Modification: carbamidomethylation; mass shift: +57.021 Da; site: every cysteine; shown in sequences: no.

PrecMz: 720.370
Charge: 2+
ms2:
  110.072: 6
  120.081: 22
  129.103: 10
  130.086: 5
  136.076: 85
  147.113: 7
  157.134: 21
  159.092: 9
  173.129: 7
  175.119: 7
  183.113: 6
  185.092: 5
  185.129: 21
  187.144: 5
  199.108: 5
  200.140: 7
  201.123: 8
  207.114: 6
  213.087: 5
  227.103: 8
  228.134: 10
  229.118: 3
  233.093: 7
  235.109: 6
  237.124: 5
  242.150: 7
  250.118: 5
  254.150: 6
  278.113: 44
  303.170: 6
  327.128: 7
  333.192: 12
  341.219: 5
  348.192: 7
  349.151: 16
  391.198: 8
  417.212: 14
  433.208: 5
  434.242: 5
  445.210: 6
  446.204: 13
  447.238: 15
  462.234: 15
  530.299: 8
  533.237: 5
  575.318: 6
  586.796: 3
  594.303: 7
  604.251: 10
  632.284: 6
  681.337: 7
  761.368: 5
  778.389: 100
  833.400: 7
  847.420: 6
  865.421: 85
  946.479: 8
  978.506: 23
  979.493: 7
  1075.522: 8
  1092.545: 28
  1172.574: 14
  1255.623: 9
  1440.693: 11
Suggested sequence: LAYNLSPSFNWK
Estimated confidence: near certain
Also possible: n/a
Matched intensity: 80%
Assignments: 120.081 -> F immonium, 129.103 -> y1-H2O, 130.086 -> y1-NH3, 136.076 -> Y immonium, 147.113 -> y1, 157.134 -> a2, 159.092 -> W immonium, 173.129 -> int LS-CO, 183.113 -> int LS-H2O, 185.092 -> int SP, 185.129 -> b2, 200.140 -> int NL-CO, 201.123 -> int LS, 207.114 -> int AY-CO, 228.134 -> int NL, 235.109 -> int AY, 250.118 -> int YN-CO, 278.113 -> int YN, 333.192 -> y2, 348.192 -> b3, 349.151 -> int AYN, 391.198 -> int YNL, 433.208 -> y7²⁺, 434.242 -> a4, 445.210 -> b4-NH3, 446.204 -> int PSFN, 447.238 -> y3, 462.234 -> b4, 575.318 -> b5, 594.303 -> y4, 632.284 -> int PSFNW, 681.337 -> y5, 761.368 -> y6-NH3, 778.389 -> y6, 847.420 -> y7-H2O, 865.421 -> y7, 978.506 -> y8, 1075.522 -> y9-NH3, 1092.545 -> y9, 1255.623 -> y10

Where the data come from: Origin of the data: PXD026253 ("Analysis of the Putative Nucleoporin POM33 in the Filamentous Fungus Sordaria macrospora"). Species: Sordaria macrospora. Experimental condition: material: mycelium; medium: biomalt maize medium (BMM), liquid; time: 3 days growth; extract: anti-TagRFP-T pulldown, in-gel tryptic digest. The proteins were cleaved with trypsin. Spectra were acquired on Q Exactive HF. Fragment m/z values are singly charged equivalents where a charge could be assigned, and as recorded otherwise.